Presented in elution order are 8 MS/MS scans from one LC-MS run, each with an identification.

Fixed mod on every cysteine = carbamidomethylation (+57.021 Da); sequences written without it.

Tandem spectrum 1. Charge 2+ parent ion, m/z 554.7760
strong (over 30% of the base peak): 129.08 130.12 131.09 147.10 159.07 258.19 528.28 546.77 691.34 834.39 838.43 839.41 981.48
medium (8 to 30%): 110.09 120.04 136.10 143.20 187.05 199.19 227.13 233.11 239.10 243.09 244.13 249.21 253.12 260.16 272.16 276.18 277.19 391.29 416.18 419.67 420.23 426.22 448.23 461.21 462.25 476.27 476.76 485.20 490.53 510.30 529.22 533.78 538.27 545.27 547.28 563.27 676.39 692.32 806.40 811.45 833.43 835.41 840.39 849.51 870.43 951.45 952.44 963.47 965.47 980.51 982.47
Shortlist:
1) KFNEQWEK | confident, 99%
Peaks accounted for:
120.04 → Imm-F
129.08 → y1-H2O+
147.10 → y1+
159.07 → Imm-W
258.19 → b2-H2O+
276.18 → y2+ or b2+
833.43 → y6+ or b6+
963.47 → y7-NH3+
980.51 → y7+

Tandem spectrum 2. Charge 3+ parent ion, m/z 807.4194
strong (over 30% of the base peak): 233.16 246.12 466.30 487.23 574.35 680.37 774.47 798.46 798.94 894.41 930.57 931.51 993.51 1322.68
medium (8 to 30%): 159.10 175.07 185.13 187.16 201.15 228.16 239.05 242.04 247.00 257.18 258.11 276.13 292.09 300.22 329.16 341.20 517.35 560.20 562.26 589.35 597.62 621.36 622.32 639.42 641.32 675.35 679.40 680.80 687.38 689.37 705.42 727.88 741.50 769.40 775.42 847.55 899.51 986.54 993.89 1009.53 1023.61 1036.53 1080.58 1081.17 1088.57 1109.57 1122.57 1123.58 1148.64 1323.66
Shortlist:
1) IFDTTLRDGEQTLGVSLSPDQK | fairly confident, 90%
Peaks accounted for:
233.16 → a2+
257.18 → y2-H2O+
487.23 → y4+
574.35 → y5+
680.37 → b12-H2O++
687.38 → y6+
689.37 → b12++
774.47 → y7+
775.42 → y7+ iso1
847.55 → b7+
930.57 → y9+
931.51 → y9+ iso1
1080.58 → y20++
1148.64 → b10+

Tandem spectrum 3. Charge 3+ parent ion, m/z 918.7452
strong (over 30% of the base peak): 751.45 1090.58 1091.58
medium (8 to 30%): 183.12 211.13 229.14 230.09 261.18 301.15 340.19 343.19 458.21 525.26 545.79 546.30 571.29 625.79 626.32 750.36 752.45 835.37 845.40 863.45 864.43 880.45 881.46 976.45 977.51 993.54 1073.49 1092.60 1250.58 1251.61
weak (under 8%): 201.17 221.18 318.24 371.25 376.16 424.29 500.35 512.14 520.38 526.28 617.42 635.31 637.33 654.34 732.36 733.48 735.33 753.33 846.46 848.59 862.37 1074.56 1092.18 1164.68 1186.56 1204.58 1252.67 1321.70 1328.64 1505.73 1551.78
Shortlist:
1) LDSDM[Oxidation]DGILDINDACPLEPETYNK | confident, 99%
Peaks accounted for:
201.17 → a2+
211.13 → b2-H2O+
229.14 → b2+
261.18 → y2+
424.29 → y3+
525.26 → y4+
545.79 → y9++
625.79 → y10++
637.33 → y5-NH3+
654.34 → y5+
732.36 → b7-H2O+
750.36 → b7+
751.45 → y6+
752.45 → y6+ iso1
835.37 → a8+
845.40 → b8-H2O+
862.37 → y7-H2O+
863.45 → b8+ or y7-NH3+
880.45 → y7+
976.45 → b9+
977.51 → b9+ iso1
993.54 → y8+
1073.49 → b10-H2O+
1074.56 → b10-H2O+ iso1
1090.58 → y9+
1186.56 → b11-H2O+
1204.58 → b11+
1250.58 → y10+
1251.61 → y10+ iso1
1321.70 → y11+

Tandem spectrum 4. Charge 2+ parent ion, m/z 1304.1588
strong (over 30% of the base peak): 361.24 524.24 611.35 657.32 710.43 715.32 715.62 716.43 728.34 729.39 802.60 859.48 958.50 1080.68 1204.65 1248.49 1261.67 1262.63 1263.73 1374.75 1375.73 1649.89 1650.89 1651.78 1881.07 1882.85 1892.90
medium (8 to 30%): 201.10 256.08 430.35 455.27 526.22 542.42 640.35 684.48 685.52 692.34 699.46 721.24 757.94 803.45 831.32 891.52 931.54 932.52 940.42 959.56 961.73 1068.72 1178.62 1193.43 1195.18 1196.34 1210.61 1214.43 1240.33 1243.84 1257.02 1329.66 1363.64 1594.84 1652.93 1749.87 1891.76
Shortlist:
1) ALAAGASSVMVGSMLGGTDESPGTVLTK | fairly confident, 90%
Peaks accounted for:
256.08 → b3+
361.24 → y3+
455.27 → b6+
524.24 → b7-H2O+
542.42 → b7+
611.35 → b8-H2O+
710.43 → b9-H2O+
715.32 → y7+
728.34 → b9+
802.60 → y8+
803.45 → y8+ iso1
859.48 → b10+
931.54 → y9+
940.42 → y19++ or b11-H2O+
958.50 → b11+
1204.65 → y12+
1261.67 → y13+
1262.63 → y13+ iso1
1374.75 → y14+
1649.89 → y17+
1650.89 → y17+ iso1
1892.90 → b21+

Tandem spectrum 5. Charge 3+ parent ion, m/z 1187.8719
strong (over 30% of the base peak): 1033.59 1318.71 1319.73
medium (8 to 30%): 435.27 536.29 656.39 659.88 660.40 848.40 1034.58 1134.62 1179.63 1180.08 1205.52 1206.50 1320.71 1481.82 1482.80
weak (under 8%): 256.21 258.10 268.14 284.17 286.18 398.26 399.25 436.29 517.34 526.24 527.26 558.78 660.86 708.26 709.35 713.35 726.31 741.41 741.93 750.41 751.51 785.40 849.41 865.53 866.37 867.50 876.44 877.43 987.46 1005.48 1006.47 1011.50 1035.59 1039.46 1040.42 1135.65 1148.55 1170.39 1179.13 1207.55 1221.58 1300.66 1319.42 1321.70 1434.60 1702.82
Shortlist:
1) EAPWNQSGDGYPMGLQEGYYPSTPADTLTPYR | fairly confident, 90%
Peaks accounted for:
435.27 → y3+
436.29 → y3+ iso1
517.34 → y9++
536.29 → y4+
659.88 → y12++
708.26 → b6-H2O+
726.31 → b6+
741.41 → y13++
750.41 → y6+
785.40 → a7+
848.40 → y7-NH3+
865.53 → y7+
1033.59 → y9+
1034.58 → y9+ iso1
1134.62 → y10+
1135.65 → y10+ iso1
1179.13 → y21++
1205.52 → b11+
1206.50 → b11+ iso1
1221.58 → y11+
1300.66 → y12-H2O+
1318.71 → y12+
1481.82 → y13+

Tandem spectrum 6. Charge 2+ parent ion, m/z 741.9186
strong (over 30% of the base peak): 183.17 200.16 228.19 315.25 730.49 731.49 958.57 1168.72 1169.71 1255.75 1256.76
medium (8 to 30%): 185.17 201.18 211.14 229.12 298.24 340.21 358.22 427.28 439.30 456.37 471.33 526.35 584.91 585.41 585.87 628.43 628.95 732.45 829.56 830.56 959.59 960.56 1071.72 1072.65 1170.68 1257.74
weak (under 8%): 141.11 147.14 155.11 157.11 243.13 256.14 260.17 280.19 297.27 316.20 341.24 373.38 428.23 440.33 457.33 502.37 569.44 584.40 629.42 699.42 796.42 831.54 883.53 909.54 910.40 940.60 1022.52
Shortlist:
1) NISPIEVPMEIIK | confident, 99%
Peaks accounted for:
147.14 → y1+
200.16 → a2+
211.14 → b2-NH3+
228.19 → b2+
243.13 → y2-NH3+
260.17 → y2+
297.27 → b3-H2O+
298.24 → b3-NH3+
315.25 → b3+
373.38 → y3+
502.37 → y4+
584.91 → y10++
628.43 → y11++
730.49 → y6+
731.49 → y6+ iso1
829.56 → y7+
830.56 → y7+ iso1
940.60 → y8-H2O+
958.57 → y8+
959.59 → y8+ iso1
1071.72 → y9+
1072.65 → y9+ iso1
1168.72 → y10+
1169.71 → y10+ iso1
1255.75 → y11+
1256.76 → y11+ iso1

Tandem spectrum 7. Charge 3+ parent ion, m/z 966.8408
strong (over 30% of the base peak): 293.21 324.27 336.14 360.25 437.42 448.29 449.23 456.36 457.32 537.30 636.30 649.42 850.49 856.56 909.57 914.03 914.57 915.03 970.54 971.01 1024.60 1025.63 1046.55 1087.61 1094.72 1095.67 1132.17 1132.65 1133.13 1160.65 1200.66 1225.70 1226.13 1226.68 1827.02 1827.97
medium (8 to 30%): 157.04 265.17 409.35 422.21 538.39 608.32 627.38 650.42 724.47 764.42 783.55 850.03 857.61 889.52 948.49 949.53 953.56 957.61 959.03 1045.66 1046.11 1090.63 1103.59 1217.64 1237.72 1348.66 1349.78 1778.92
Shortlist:
1) YEEDVPILIPGVNDEQVELIETQKK | fairly confident, 90%
Peaks accounted for:
265.17 → a2+
293.21 → b2+
422.21 → b3+
537.30 → b4+
608.32 → a5+ or y10++
636.30 → b5+
914.03 → y16++
971.01 → y17++
1087.61 → y9+
1132.17 → y20++
1226.68 → b11+
1827.02 → y16+
1827.97 → y16+ iso1

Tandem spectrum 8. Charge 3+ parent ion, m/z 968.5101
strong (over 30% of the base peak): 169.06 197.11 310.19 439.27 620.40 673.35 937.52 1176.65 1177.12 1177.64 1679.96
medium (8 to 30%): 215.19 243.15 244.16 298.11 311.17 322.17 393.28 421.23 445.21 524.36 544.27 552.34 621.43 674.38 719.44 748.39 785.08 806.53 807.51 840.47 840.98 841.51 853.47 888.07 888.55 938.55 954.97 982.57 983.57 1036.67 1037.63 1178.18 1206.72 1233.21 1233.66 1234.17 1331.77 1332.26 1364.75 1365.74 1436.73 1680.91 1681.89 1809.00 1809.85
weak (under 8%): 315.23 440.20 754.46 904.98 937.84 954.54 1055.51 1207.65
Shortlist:
1) EIPVLPAEFVEPSMGTGLVMSVPAHAPK | confident, 99%
Peaks accounted for:
215.19 → a2+
243.15 → b2+
244.16 → y2+
315.23 → y3+
322.17 → b3-H2O+
421.23 → b4-H2O+
439.27 → b4+
440.20 → b4+ iso1
524.36 → a5+
552.34 → b5+
620.40 → y6+
621.43 → y6+ iso1
719.44 → y7+
748.39 → y15++
785.08 → y23+++
806.53 → y8+
807.51 → y8+ iso1
840.47 → y17++ or b16-H2O++
888.07 → y26+++
904.98 → y18++
937.52 → y9+
954.97 → y19++
1036.67 → y10+
1037.63 → y10+ iso1
1176.65 → y23++
1206.72 → y12+
1207.65 → y12+ iso1
1233.21 → y24++
1364.75 → y14+
1679.96 → y17+
1680.91 → y17+ iso1
1809.00 → y18+
1809.85 → y18+ iso1

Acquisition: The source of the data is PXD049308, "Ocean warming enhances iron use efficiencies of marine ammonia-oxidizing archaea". Species of origin: Nitrosopumilus maritimus SCM1. The sample: strain: SCM1; material: whole cells; medium: trace metal clean medium with 1 mM ammonia. Digest: trypsin. Analysis was carried out on Orbitrap Fusion. Fragment m/z values are accurate only to about 0.5.